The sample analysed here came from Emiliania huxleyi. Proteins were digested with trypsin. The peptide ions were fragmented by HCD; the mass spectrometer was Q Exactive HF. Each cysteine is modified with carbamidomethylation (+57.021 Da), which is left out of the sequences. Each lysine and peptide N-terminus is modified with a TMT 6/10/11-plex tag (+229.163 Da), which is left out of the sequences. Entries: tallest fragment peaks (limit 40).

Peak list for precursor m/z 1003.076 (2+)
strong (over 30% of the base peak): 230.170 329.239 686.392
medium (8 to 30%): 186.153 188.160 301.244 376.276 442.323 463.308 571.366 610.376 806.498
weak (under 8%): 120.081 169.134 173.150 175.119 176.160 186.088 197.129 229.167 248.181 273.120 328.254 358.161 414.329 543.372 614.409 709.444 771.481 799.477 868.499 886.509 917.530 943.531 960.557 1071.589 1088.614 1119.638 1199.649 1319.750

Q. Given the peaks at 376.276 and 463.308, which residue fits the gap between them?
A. Between the peaks lies a gap of 87.032, matching serine (S), for which the residue mass is 87.032.

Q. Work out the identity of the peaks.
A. y1 376.276 | y2 463.308 | y3 610.376 | y4 709.444 | y5 806.498 | y8 1119.638 | y10 1319.750 | b1 329.239 | b2 442.323 | b3 571.366 | b4 686.392 | b5 799.477 | b6 886.509 | b7 943.531 | b8 1071.589 | b9 1199.649 | y6-NH3 917.530 | b6-H2O 868.499 | a1 301.244 | a2 414.329 | a3 543.372 | a5 771.481 | int(PV-CO) 169.134 | int(GQ) 186.088 | int(PV) 197.129 | int(SGQ) 273.120 | int(LED) 358.161 | imm. F 120.081 | tag ion 230.170

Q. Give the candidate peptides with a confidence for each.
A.
  VLEDLSGQQPVFSK: very high, 99%